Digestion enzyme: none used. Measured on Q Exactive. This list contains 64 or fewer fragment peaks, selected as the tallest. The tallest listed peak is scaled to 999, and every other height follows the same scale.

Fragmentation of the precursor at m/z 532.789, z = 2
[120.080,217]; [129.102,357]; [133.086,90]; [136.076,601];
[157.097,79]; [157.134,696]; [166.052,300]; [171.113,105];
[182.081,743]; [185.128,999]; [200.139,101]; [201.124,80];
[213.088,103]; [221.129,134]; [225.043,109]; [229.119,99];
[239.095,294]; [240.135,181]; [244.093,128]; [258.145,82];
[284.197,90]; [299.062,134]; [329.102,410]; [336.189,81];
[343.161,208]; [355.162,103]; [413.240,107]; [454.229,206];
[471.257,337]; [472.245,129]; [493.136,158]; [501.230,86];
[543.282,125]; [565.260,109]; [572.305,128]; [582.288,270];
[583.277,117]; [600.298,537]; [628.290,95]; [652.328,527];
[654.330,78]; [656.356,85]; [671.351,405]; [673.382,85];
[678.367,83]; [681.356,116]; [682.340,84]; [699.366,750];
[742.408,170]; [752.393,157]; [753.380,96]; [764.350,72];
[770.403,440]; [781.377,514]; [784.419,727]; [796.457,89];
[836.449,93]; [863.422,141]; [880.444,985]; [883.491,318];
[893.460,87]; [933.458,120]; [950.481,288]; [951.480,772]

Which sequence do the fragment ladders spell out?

The precursor at m/z 532.789 with charge 2+ has a neutral mass of 1063.563 Da.

The y ions, taken from the C-terminus, build up from water plus a proton (19.018):
y1 182.081: +163.063 = Y
y 652.328: +470.247 = a stretch of undetermined residues
y 781.377: +129.049 = E
y 880.444: +99.067 = V
y 951.480: +71.036 = A
Gap from the last y ion to MH+: 113.09 = L/I

Reading from the N-terminal end, the b series starts at a proton (1.007):
b2 185.128: +184.121 = a gap (could be A + L/I, in either order)
b3 284.197: +99.069 = V
b4 413.240: +129.043 = E
b6 656.356: +243.116 = a gap (could be D + K, or G + W, or R + S, in either order)
b7 784.419: +128.063 = Q
b8 883.491: +99.072 = V
From the final b ion to the whole peptide (MH+ minus water): 163.07 = Y

Combined: LAVE[243.116 Da]QVY. These steps give only the mass of each gap. Mass does not tell L from I, so L stands for either.

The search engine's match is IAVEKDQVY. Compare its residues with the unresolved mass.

- KD: calculated 243.122, observed 243.116
Calculated mass 1063.555 Da; observed 1063.563 Da.

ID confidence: high
Explained peaks: 136.076 Y immonium; 157.134 a2; 171.113 int. AV; 182.081 y1; 185.128 b2; 201.124 int. VE-CO; 229.119 int. VE; 240.135 int. EK-H2O; 244.093 int. DQ; 258.145 int. EK; 284.197 b3; 343.161 int. DQV; 413.240 b4; 471.257 int. KDQV; 501.230 int. EKDQ; 652.328 y5; 656.356 b6; 764.350 y6-NH3; 781.377 y6; 784.419 b7; 863.422 y7-NH3; 880.444 y7; 883.491 b8; 933.458 y8-H2O; 951.480 y8